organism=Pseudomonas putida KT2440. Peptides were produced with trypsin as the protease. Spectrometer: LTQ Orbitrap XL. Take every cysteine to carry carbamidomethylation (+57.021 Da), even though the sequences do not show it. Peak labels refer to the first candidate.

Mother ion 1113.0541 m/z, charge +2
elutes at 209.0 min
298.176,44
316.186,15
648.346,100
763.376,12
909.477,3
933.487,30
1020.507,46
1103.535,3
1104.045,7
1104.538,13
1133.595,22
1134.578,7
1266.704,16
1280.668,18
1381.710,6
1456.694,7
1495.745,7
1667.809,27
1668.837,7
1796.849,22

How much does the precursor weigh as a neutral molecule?
From (m/z − 1.00728) × 2 we get 2224.094 Da.

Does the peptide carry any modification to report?
None to report.

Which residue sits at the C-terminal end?
R, that is, arginine.

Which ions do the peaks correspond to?
298.18	b3-H2O
316.19	b3
648.35	y6
763.38	y7
933.49	y9
1020.51	y10
1104.05	precursor-H2O++
1104.54	precursor-NH3++
1133.60	y11
1280.67	y12
1381.71	y13
1495.75	y14
1667.81	y16
1796.85	y17

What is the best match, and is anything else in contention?
- TTLIEGDNTFLSGLDPAYAAR (prob. 99%)

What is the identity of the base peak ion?
What appears at m/z 648.346 is y6, namely the last 6 residues (PAYAAR), charge 1+.

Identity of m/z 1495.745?
You are looking at y14 at m/z 1495.745, which corresponds to the last 14 residues (NTFLSGLDPAYAAR), charge 1+.

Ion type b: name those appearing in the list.
b3.

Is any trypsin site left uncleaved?
None present.